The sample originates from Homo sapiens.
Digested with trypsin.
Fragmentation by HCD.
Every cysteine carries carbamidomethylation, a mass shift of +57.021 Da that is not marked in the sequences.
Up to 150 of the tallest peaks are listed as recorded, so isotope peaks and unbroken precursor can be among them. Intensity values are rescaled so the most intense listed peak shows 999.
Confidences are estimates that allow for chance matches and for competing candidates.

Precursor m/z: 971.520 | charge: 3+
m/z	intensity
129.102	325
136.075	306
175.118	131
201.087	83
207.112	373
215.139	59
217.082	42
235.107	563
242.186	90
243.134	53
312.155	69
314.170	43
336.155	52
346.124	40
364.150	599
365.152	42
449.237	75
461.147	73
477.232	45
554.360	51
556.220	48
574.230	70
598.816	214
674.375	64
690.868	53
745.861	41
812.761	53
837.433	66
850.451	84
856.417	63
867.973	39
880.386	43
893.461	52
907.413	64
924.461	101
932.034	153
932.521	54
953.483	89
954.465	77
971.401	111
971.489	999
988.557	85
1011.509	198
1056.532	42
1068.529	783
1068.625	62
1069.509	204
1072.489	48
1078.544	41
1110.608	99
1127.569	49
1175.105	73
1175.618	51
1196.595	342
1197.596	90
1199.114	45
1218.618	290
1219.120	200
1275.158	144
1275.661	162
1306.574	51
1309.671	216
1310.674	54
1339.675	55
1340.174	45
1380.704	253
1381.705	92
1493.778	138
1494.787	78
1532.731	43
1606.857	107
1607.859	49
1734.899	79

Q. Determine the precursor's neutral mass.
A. Multiplying (m/z − 1.00728) by 3 gives a neutral mass of 2911.538 Da.

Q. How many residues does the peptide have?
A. 26 amino acid residues.

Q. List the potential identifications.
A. YAELSEEDLKQLLALKGSSYSGLLER (near certain)

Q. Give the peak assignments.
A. {"1068.529": "y10", "364.150": "b3", "235.107": "b2", "207.112": "a2", "136.075": "imm. Y", "598.816": "y11^2", "1011.509": "y9", "932.034": "y17^2", "175.118": "y1", "924.461": "y8", "1110.608": "y20^2", "242.186": "int. LK", "850.451": "b15-NH3^2", "201.087": "int. AE", "449.237": "a4", "461.147": "int. SEED", "837.433": "y7", "674.375": "y6", "215.139": "int. EL-CO", "690.868": "y13^2", "243.134": "int. EL", "336.155": "a3", "477.232": "b4", "314.170": "int. AEL", "217.082": "int. SE", "365.152": "b3+i", "346.124": "int. SEE"}

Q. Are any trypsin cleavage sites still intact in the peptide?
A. missed=2; after K10 and K16.

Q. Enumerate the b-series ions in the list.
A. b2, b3 and b4.